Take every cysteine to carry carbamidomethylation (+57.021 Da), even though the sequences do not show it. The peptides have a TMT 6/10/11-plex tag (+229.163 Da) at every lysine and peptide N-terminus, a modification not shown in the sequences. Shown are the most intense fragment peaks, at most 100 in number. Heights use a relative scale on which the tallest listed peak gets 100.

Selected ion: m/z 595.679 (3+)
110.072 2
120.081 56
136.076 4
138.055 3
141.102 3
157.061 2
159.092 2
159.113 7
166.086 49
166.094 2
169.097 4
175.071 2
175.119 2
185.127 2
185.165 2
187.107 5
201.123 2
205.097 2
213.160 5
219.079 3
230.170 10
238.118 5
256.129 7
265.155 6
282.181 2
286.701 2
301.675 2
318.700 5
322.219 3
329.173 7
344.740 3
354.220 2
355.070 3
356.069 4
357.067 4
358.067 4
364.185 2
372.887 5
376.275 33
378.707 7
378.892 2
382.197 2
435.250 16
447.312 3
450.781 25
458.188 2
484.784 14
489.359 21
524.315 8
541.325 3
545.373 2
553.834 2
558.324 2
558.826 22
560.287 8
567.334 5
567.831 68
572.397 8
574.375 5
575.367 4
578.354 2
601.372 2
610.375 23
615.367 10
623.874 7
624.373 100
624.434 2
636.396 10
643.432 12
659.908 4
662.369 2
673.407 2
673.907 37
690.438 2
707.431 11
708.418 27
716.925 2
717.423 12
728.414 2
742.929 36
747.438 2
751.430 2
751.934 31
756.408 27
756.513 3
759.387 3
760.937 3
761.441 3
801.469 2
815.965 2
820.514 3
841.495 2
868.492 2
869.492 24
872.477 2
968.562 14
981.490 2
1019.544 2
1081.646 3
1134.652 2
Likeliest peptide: TKPDFSIVSSVF
Certainty: 99%
PTMs: only the fixed ones
Monoisotopic mass: 1784.0126 Da
Cleavages seen: 9 of 11
Specificity: one end was not made by the enzyme
Annotated peaks:
166.086,y1
265.155,y2
344.740,b2++
450.781,b4++
524.315,b5++
1134.652,b6
567.831,b6++
624.373,b7++
673.907,b8++
717.423,b9++
760.937,b10++
558.826,b6-H2O++
615.367,b7-H2O++
708.418,b9-H2O++
751.934,b10-H2O++
801.469,b11-H2O++
157.061,int(SS-H2O)
159.113,int(VS-CO)
169.097,int(VS-H2O)
175.071,int(SS)
185.165,int(IV-CO)
187.107,int(VS)
201.123,int(SI)
213.160,int(IV)
120.081,Imm-F
230.170,tag ion
761.441,b10++ iso1

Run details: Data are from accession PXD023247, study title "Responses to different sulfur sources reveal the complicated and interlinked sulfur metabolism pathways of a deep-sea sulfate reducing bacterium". The sample derives from Oceanidesulfovibrio marinus. Sample details: run type: fraction series; strain: CS1; material: cells. The peptides come from proteins digested with trypsin. Peptides were fragmented with HCD and the spectra were recorded on Q Exactive Plus.